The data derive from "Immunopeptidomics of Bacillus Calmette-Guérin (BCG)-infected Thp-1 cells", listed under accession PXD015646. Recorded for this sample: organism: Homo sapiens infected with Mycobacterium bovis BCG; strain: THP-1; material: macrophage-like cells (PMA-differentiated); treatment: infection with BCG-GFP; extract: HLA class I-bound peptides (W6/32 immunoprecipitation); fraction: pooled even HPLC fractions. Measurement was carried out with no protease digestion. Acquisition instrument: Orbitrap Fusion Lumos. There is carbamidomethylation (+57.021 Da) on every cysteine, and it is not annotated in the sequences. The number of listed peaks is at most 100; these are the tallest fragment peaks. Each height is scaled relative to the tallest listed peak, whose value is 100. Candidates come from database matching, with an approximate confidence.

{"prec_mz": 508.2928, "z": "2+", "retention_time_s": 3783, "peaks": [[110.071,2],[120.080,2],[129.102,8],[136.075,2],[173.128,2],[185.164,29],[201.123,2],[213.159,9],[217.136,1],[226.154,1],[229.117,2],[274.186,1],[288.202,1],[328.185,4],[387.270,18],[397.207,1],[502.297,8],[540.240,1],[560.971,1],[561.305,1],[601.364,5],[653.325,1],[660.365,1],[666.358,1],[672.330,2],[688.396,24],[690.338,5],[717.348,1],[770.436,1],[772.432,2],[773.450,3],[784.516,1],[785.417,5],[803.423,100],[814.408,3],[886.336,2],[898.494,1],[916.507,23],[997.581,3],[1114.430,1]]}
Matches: {"VLDSVDVRL": "99%"}
Modified residues: none
Theoretical neutral mass: 1014.5710 Da
Share of listed intensity explained: 82%
Backbone bonds with an ion: 7 of 8
Protein match: Carbohydrate sulfotransferase 14 (CHST14, Q8NCH0)
Fragment matches:
a2	185.164
internal-LD-CO	201.123
b2	213.159
internal-LD	229.117
y2	288.202
b3	328.185
y3	387.270
b4-H2O	397.207
y4	502.297
y5	601.364
y6	688.396
y7-H2O	785.417
y7	803.423
y8-H2O	898.494
y8	916.507